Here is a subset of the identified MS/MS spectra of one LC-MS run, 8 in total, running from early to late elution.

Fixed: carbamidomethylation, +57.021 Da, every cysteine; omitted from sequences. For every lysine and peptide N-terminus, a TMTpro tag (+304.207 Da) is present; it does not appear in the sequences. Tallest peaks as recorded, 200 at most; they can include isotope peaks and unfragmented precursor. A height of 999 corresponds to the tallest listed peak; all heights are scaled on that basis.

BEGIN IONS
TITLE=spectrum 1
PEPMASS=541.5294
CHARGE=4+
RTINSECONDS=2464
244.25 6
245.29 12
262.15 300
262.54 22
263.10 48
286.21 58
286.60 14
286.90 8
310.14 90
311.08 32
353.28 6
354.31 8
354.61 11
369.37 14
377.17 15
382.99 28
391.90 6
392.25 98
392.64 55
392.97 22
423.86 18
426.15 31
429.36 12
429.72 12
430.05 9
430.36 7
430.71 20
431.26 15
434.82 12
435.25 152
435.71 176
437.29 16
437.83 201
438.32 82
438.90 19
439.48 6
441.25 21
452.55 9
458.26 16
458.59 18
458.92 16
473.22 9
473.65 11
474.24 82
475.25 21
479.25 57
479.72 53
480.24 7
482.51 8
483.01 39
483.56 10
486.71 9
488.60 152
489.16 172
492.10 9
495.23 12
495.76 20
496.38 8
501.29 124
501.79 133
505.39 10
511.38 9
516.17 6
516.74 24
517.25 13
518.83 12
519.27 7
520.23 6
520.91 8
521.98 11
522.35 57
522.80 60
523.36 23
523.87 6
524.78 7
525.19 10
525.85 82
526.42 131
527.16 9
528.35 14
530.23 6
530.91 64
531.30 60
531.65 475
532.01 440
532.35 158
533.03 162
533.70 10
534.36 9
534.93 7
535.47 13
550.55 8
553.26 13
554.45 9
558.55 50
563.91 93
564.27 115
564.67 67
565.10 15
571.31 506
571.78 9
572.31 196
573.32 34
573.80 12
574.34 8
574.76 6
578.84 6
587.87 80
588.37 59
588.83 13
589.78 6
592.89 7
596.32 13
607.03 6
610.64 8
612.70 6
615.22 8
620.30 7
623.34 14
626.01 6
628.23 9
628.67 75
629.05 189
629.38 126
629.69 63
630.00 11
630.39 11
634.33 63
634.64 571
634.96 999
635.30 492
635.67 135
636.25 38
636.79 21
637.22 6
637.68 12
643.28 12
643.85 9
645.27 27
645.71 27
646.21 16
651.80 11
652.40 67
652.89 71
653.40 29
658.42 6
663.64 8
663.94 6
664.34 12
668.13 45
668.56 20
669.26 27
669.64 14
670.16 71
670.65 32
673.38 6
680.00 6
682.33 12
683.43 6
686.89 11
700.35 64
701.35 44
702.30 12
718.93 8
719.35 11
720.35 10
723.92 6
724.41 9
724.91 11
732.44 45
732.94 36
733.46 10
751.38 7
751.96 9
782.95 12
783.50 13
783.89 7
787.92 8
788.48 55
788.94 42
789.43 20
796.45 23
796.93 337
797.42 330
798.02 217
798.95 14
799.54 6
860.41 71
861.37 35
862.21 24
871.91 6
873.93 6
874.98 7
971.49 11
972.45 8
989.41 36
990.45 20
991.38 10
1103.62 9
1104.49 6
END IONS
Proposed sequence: KHWNECEPPDSR
Confidence: confident
Interpreted peaks: y(2) (262.15); b(2)^2 (437.83); y(4) (474.24); y(4) 13C (475.25); b(6)^3 (488.60); b(7)^3 (531.65); b(8)^3 (564.27); y(5) (571.31); b(4)^2 (587.87); b(10)^3 (634.96); y(10)^2 (645.27); y(6) (700.35); b(6)^2 (732.44); b(7)^2 (796.93); y(7) (860.41); y(7) 13C (861.37); y(8) (989.41); y(8) 13C (990.45)

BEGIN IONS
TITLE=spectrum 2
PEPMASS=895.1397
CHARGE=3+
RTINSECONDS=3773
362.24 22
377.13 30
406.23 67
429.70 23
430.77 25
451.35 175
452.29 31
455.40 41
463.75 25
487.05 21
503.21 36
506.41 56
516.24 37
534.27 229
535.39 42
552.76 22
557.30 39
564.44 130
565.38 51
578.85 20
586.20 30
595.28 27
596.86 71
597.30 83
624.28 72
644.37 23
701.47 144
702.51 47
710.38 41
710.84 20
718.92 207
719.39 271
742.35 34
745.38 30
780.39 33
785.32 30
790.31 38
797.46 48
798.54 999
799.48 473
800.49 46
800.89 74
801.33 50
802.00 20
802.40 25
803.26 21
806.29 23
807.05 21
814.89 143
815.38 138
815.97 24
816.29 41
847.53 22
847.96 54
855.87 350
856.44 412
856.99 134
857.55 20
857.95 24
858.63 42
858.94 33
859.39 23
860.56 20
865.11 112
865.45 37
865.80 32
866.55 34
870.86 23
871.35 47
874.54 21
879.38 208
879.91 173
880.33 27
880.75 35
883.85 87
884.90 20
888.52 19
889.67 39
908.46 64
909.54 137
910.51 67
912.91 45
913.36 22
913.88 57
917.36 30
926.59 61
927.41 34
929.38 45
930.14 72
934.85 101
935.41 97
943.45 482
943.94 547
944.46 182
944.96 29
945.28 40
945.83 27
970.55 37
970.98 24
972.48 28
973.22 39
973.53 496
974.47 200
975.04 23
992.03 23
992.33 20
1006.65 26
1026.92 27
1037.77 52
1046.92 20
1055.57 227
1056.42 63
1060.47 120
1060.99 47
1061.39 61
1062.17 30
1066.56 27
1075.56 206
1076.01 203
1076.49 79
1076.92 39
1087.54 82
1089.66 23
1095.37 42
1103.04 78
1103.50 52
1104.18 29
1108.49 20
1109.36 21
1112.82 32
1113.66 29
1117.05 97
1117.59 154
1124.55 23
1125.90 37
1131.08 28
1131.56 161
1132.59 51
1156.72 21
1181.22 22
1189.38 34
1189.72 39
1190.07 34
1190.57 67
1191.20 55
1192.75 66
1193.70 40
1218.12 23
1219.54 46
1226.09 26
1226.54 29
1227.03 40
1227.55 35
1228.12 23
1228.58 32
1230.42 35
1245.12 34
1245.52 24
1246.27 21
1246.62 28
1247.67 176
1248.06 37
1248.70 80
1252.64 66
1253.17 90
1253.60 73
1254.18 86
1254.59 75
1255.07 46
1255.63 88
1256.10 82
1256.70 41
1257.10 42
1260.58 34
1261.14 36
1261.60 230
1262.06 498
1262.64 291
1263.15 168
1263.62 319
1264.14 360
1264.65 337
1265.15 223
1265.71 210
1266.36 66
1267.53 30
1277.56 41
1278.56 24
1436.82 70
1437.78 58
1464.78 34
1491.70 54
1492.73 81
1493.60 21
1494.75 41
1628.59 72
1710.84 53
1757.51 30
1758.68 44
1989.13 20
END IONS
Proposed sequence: TQPNLDNCPFHEQPHLK
Confidence: confident
Interpreted peaks: b(1) (406.23); y(1) (451.35); y(1) 13C (452.29); b(2) (534.27); b(2) 13C (535.39); y(2) (564.44); y(2) 13C (565.38); y(7)^2 (597.30); y(3) (701.47); y(3) 13C (702.51); y(9)^2 (719.39); b(4) (745.38); y(4) (798.54); y(4) 13C (799.48); b(11)^2 (814.89); y(11)^2 (856.44); b(12)^2 (879.38); y(5)-NH3 (909.54); y(5)-NH3 13C (910.51); y(5) (926.59); y(5) 13C (927.41); b(13)^2 (943.94); b(6) (973.53); b(6) 13C (974.47); y(6) (1055.57); y(6) 13C (1056.42); b(15)^2 (1060.47); y(15)^2 (1075.56); b(7) (1087.54); b(16)^2 (1117.05); y(7) (1192.75); y(7) 13C (1193.70); b(8) (1247.67); y(9) (1436.82); y(9) 13C (1437.78); b(10) (1491.70); y(11) (1710.84)

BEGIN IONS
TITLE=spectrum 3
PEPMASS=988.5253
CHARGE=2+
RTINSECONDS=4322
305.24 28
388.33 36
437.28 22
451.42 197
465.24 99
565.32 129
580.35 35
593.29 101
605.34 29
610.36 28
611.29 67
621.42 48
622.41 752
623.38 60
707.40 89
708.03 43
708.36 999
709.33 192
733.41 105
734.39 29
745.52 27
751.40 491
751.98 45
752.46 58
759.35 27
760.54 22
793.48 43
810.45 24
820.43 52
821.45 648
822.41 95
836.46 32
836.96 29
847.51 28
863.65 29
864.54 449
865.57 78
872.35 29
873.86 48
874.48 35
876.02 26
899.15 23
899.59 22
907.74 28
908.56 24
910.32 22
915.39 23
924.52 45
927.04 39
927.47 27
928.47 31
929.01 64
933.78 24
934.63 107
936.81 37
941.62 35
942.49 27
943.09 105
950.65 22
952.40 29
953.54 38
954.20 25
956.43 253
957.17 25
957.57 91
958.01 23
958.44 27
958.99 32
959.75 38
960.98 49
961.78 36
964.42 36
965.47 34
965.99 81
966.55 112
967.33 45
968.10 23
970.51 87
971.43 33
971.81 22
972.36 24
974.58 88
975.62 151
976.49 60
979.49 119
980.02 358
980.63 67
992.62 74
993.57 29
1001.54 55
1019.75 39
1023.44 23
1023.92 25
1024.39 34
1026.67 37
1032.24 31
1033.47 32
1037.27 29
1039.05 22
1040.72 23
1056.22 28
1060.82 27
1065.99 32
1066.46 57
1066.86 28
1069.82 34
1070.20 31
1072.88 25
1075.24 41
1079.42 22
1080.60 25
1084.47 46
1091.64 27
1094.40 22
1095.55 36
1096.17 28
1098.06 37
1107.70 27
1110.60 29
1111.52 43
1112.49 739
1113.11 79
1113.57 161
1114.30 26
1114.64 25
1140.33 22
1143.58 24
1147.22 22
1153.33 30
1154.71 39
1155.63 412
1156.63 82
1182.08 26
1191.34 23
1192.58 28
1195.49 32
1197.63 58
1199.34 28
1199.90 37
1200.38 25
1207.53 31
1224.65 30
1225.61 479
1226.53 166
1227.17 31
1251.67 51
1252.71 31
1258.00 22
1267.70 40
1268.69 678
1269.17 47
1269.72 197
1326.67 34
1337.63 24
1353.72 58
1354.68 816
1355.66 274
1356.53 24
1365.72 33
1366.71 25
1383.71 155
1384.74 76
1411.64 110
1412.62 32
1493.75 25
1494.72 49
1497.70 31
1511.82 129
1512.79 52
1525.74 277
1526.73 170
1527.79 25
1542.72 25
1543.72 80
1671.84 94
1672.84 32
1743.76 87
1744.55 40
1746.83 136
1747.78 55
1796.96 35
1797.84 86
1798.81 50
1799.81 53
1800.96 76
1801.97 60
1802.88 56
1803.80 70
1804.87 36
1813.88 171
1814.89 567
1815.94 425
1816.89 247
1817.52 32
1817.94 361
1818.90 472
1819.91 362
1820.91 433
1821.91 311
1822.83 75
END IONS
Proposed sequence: CQDLYQLEGNK
Confidence: confident
Interpreted peaks: a(1) (437.28); y(1) (451.42); b(1) (465.24); a(2) or y(2) (565.32); b(2) (593.29); y(3)-NH3 (605.34); y(3) (622.41); y(3) 13C (623.38); b(3) (708.36); b(3) 13C (709.33); y(4)-H2O (733.41); y(4) (751.40); a(4) (793.48); b(4) (821.45); b(4) 13C (822.41); y(5)-NH3 (847.51); y(5) (864.54); y(5) 13C (865.57); b(5)-H2O (966.55); y(6)-H2O (974.58); y(6)-NH3 (975.62); y(6)-NH3 13C (976.49); precursor-H2O^2 (979.49); y(6) (992.62); y(6) 13C (993.57); b(6)-NH3 (1095.55); b(6) (1112.49); y(7) (1155.63); y(7) 13C (1156.63); b(7) (1225.61); b(7) 13C (1226.53); y(8)-NH3 (1251.67); y(8)-NH3 13C (1252.71); y(8) (1268.69); b(8)-NH3 (1337.63); b(8) (1354.68); b(8) 13C (1355.66); y(9)-H2O (1365.72); y(9) (1383.71); y(9) 13C (1384.74); b(9) (1411.64); b(9) 13C (1412.62); y(10) (1511.82); y(10) 13C (1512.79); b(10) (1525.74); b(10) 13C (1526.73)

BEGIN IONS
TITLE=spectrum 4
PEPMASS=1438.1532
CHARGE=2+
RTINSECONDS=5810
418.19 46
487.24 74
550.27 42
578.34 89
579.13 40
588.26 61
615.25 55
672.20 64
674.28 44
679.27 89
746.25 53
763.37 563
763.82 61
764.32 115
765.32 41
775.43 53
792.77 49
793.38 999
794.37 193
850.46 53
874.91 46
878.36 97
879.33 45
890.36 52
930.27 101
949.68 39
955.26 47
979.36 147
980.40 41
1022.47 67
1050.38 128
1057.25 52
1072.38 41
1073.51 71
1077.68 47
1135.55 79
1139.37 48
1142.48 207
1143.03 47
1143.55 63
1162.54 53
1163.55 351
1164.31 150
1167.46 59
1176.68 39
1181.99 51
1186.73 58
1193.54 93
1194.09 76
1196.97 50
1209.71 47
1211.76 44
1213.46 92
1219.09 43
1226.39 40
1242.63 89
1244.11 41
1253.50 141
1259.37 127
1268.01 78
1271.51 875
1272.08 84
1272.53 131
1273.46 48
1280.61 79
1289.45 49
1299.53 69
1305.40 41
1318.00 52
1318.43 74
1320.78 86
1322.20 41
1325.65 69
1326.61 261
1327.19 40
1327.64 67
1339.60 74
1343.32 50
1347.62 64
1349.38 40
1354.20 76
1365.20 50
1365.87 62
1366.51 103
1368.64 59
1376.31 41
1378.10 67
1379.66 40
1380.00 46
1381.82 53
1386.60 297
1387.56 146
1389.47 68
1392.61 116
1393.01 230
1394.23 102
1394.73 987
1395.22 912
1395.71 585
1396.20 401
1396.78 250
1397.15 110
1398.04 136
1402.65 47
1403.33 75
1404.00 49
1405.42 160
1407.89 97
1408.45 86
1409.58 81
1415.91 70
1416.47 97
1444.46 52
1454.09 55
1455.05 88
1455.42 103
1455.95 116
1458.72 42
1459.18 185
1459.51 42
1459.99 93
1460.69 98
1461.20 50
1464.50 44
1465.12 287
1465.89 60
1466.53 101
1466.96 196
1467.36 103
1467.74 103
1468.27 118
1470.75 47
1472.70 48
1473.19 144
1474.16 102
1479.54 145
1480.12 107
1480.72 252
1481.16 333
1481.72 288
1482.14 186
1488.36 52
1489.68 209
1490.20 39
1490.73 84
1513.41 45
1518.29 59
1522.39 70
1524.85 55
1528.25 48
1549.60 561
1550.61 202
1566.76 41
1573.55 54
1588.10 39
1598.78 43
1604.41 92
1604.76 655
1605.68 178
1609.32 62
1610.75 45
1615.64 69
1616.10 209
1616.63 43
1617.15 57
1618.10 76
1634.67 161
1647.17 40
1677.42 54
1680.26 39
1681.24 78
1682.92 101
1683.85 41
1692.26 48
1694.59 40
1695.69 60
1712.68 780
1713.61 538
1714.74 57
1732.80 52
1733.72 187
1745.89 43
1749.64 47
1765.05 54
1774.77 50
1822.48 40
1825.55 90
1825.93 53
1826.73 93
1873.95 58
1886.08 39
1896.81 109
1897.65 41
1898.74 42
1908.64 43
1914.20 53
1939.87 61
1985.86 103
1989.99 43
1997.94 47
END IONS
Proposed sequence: LCTNPCIYYDEYTDCSLEVR
Confidence: confident
Interpreted peaks: b(1) (418.19); a(2) (550.27); b(2) (578.34); b(3) (679.27); y(6) (763.37); b(4) (793.38); b(4) 13C (794.37); y(7) (878.36); y(7) 13C (879.33); b(5) (890.36); y(8) (979.36); y(8) 13C (980.40); a(6) (1022.47); b(6) (1050.38); a(7) (1135.55); y(9) (1142.48); b(7) (1163.55); y(10)-H2O (1253.50); y(10) (1271.51); b(8) (1326.61); y(11)-H2O (1368.64); y(11) (1386.60); y(11) 13C (1387.56); b(9)-NH3 (1472.70); b(9) (1489.68); y(12) (1549.60); y(12) 13C (1550.61); b(10) (1604.76); b(10) 13C (1605.68); y(13)-NH3 (1695.69); y(13) (1712.68); y(13) 13C (1713.61); b(11) (1733.72); b(12) (1896.81); b(12) 13C (1897.65); y(15) (1985.86); b(13) (1997.94)

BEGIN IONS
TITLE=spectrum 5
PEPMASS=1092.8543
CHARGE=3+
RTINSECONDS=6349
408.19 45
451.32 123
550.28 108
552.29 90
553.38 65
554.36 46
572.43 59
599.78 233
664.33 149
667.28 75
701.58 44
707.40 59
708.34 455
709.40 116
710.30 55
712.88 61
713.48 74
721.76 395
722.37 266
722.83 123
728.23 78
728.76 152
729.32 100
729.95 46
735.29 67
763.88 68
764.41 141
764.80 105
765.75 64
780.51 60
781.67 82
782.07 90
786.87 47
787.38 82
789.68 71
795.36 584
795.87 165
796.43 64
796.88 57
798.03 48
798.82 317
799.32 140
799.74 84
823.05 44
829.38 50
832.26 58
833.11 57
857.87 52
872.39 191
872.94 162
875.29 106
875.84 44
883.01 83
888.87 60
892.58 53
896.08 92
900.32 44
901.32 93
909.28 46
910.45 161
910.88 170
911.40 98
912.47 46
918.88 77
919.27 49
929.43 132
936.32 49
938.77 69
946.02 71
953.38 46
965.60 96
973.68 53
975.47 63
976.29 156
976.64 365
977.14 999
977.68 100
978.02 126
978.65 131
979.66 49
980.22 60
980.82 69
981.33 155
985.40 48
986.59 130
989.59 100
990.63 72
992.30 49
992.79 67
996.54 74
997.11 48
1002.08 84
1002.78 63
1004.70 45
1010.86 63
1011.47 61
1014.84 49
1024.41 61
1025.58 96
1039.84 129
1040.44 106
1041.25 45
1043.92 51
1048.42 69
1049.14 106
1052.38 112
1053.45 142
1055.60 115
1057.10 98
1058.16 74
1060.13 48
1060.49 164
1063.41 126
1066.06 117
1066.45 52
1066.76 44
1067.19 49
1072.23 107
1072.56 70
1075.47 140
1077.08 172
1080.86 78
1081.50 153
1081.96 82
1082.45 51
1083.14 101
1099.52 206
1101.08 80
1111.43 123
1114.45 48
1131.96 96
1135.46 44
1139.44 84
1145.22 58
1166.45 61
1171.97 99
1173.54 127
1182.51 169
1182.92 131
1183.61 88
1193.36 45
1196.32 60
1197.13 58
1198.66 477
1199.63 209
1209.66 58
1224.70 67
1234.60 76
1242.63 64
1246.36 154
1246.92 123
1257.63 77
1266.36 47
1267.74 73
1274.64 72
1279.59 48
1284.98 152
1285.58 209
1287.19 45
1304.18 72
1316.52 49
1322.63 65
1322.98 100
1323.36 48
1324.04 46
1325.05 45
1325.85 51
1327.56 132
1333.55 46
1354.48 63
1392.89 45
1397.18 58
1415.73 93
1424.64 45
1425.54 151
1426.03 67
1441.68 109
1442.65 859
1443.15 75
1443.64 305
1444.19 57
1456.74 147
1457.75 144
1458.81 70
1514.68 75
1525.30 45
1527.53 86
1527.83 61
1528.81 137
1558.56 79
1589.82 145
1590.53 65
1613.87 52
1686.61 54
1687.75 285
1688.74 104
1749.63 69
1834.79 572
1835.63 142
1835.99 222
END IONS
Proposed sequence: YAQDFGLVEEACFPYTGNDSPCK
Confidence: confident
Interpreted peaks: y(1) (451.32); b(3) (667.28); y(3) (708.34); y(3) 13C (709.40); y(10)^2 (721.76); b(11)^2 (764.80); y(4) (795.36); y(11)^2 (795.87); y(12)^2 (875.29); y(5) (910.45); y(13)^2 (910.88); b(5) (929.43); y(14)^2 (975.47); b(6) (986.59); y(6) (1024.41); y(15)^2 (1039.84); y(7) (1081.50); b(7) (1099.52); y(8) (1182.51); b(8) (1198.66); b(8) 13C (1199.63); b(20)^2 (1284.98); b(9) or y(9)-H2O (1327.56); y(10)-H2O (1424.64); y(10) (1442.65); b(10) (1456.74); b(10) 13C (1457.75); y(11) (1589.82); b(12) (1687.75); b(12) 13C (1688.74); b(13) (1834.79); b(13) 13C (1835.63)

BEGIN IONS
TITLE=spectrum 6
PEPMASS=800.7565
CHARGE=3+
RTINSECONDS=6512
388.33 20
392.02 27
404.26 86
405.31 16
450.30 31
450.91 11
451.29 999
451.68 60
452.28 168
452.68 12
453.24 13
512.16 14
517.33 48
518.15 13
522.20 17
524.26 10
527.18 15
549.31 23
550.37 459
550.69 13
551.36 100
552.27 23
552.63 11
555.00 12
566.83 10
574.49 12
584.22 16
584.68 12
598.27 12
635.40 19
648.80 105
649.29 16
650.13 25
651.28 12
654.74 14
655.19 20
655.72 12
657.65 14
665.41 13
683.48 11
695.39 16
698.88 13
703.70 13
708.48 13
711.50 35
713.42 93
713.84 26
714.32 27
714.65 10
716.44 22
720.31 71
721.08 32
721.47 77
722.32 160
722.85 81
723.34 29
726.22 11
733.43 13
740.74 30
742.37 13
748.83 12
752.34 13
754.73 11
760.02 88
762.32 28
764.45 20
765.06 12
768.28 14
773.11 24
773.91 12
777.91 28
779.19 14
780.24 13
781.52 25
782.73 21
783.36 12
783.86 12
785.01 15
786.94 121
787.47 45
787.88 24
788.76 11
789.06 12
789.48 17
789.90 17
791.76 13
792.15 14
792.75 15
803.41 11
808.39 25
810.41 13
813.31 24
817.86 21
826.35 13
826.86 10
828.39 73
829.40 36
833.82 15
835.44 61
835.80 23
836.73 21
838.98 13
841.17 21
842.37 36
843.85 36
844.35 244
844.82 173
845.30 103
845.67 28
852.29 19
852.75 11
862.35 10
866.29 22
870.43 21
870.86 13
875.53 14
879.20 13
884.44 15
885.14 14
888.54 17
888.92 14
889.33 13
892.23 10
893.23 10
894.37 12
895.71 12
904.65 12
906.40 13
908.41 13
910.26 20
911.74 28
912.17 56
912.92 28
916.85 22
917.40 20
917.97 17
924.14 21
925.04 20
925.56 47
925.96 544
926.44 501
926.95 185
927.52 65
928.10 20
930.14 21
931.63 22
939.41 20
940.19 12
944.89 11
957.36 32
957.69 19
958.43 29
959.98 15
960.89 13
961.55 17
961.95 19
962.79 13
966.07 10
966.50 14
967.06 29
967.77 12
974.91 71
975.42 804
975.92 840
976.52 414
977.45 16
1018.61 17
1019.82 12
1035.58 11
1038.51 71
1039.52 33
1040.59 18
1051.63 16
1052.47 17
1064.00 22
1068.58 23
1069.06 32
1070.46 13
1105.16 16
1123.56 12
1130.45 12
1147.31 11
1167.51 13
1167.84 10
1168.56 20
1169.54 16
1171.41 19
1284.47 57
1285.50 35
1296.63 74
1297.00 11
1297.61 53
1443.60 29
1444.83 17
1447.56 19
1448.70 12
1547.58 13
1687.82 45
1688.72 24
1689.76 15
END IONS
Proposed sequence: VLGFSTEEEFEDYVK
Confidence: confident
Interpreted peaks: b(1) (404.26); b(1) 13C (405.31); y(1) (451.29); b(2) (517.33); b(2) 13C (518.15); y(2) (550.37); b(9)^2 (648.80); y(3) (713.42); b(4) (721.47); b(10)^2 (722.32); b(11)-H2O^2 (777.91); b(11)^2 (786.94); b(5) (808.39); y(4) (828.39); y(4) 13C (829.40); b(12)^2 (844.35); b(13)^2 (925.96); b(14)^2 (975.92); b(7) (1038.51); b(7) 13C (1039.52); b(9) (1296.63); b(12) (1687.82); b(12) 13C (1688.72)

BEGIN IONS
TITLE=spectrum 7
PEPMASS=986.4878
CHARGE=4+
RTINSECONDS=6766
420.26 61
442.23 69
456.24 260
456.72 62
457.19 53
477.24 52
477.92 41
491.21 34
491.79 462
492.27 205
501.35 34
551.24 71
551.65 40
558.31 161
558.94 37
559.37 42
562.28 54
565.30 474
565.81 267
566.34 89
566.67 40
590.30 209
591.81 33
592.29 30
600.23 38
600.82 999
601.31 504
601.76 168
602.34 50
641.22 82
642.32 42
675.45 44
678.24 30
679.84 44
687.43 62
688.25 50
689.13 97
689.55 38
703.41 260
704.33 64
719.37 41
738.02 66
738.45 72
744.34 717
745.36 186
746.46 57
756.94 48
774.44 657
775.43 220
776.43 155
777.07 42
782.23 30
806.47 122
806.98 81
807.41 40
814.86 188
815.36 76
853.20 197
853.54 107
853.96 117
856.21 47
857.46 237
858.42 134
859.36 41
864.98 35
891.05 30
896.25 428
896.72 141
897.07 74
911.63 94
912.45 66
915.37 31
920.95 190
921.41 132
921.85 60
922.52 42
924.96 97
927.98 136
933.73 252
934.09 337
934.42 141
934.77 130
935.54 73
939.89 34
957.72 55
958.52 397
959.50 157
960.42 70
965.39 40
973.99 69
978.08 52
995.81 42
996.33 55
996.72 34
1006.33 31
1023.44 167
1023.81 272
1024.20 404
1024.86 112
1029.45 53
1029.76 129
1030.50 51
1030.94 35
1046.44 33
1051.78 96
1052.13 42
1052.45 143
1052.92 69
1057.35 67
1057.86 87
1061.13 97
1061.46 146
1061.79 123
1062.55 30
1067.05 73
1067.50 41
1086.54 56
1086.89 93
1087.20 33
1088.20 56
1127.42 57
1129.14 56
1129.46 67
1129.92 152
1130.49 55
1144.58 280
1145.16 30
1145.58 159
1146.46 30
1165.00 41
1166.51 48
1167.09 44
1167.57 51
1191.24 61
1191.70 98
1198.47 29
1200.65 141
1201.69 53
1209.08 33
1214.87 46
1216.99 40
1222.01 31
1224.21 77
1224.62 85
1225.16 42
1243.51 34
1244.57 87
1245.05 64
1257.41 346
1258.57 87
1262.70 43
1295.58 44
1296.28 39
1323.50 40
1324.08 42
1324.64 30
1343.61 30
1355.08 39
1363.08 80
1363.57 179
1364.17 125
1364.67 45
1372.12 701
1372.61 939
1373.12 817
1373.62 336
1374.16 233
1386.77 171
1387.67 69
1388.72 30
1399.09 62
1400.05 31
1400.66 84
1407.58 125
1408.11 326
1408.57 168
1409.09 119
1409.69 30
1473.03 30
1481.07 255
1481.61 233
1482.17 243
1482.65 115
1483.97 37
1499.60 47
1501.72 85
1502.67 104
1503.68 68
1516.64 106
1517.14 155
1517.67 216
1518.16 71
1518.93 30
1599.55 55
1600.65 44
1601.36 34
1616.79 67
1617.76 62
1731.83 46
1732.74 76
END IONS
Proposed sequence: DGLLAHAFAPGTGVGGDSHFDDDELWTLGEGQVVR
Confidence: confident
Interpreted peaks: b(1) (420.26); b(6)^2 (456.24); b(2) (477.24); b(7)^2 (491.79); y(4) (501.35); y(5) (558.31); a(3) (562.28); b(8)^2 (565.30); b(3) (590.30); b(9)^2 (600.82); y(6) (687.43); b(4) (703.41); b(4) 13C (704.33); y(7) (744.34); y(7) 13C (745.36); b(5) (774.44); b(5) 13C (775.43); b(14)^2 (806.47); y(8) (857.46); y(8) 13C (858.42); b(24)^3 (896.25); b(17)^2 (920.95); b(25)^3 (934.09); y(9) (958.52); y(9) 13C (959.50); b(19)-H2O^2 (1024.20); y(18)^2 (1052.45); y(10) (1144.58); y(21)^2 (1166.51); b(9) (1200.65); b(9) 13C (1201.69); y(23)^2 (1244.57); y(26)^2 (1372.61); y(12) (1386.77); y(12) 13C (1387.67); b(25)^2 (1400.66); y(27)^2 (1408.11); y(28)^2 (1481.07); y(13) (1501.72); y(29)^2 (1517.14); y(14) (1616.79); y(14) 13C (1617.76); y(15) (1731.83)

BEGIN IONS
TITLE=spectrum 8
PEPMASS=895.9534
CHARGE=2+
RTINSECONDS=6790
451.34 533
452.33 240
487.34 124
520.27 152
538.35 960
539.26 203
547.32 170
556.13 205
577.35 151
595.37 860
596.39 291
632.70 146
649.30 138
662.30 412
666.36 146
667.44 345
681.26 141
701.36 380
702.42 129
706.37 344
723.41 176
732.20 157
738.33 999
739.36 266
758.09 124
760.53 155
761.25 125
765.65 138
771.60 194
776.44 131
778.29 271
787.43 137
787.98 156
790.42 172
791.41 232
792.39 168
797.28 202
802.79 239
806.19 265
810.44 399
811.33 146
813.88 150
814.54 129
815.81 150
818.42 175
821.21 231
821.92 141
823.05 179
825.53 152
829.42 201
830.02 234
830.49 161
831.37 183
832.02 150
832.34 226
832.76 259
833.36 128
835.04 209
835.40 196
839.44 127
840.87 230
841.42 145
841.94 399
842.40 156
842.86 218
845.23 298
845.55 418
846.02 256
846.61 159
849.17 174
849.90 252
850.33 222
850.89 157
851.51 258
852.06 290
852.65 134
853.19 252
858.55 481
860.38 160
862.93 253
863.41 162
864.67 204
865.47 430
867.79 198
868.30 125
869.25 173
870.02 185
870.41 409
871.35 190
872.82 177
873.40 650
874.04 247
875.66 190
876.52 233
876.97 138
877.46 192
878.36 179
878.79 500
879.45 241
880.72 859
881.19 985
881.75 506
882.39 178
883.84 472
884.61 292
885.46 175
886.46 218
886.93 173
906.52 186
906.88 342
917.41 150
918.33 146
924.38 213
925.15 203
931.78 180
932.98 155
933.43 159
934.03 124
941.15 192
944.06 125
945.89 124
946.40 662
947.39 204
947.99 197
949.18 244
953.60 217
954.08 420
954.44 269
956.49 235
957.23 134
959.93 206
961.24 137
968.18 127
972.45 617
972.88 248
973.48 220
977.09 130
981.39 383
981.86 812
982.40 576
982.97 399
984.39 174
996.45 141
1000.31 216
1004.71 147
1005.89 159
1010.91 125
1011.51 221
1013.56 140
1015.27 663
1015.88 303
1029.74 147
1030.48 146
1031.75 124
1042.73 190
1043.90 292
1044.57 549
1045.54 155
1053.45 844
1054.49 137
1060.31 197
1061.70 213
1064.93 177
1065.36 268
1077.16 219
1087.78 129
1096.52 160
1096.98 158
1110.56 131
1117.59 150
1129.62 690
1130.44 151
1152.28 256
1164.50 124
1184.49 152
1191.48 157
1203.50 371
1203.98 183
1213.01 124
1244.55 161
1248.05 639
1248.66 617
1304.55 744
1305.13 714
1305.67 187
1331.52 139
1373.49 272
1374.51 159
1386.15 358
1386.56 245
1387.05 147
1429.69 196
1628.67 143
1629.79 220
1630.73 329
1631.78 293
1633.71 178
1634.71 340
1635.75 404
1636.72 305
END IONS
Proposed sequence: LEDEFDMFALTR
Confidence: probable
Interpreted peaks: b(2) (547.32); b(3) (662.30); y(6) (738.33); y(6) 13C (739.36); b(4) (791.41); precursor-H2O^2 (886.93); y(8) (1000.31); b(6) (1053.45); b(6) 13C (1054.49); y(9) (1129.62); y(9) 13C (1130.44); b(7) (1184.49); y(10) (1244.55); b(8) (1331.52); y(11) (1373.49); y(11) 13C (1374.51)

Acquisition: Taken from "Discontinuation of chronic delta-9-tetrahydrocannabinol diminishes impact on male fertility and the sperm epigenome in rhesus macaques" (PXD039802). Taxon: Macaca mulatta. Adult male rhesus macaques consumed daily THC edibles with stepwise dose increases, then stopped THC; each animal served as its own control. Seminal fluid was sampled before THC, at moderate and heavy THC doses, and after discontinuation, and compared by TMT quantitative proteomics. Seminal fluid proteins digested on S-Trap micro with trypsin, labelled with TMTpro 18-plex in two plexes with pooled references; 2D reversed-phase fractionation (20 fractions), 140-min LC, Orbitrap Fusion SPS-MS3. Experimental condition: run type: fraction series; material: seminal fluid; mixed conditions: pre-THC, moderate THC, heavy THC and post-discontinuation samples plus pooled reference. Digested with trypsin. The experiment used Orbitrap Fusion as its mass spectrometer. Fragment masses are of low resolution, good to about 0.5 m/z.